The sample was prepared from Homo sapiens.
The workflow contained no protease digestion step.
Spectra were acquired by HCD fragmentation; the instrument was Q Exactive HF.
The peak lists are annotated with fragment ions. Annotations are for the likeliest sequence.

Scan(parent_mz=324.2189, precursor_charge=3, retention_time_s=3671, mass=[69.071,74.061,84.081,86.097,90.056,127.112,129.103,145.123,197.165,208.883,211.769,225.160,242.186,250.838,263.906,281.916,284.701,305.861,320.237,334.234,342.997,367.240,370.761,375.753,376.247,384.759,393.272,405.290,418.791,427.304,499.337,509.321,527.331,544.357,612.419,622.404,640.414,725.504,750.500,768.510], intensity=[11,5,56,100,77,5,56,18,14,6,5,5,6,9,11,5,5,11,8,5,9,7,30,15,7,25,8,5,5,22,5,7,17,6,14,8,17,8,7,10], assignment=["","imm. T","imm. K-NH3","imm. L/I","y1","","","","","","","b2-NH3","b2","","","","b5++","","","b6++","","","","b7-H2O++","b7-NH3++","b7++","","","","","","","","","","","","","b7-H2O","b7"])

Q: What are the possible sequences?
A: KLLGRVTIA, probability 99%

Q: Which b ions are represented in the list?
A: b2, b5, b6 and b7.

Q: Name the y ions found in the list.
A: y1.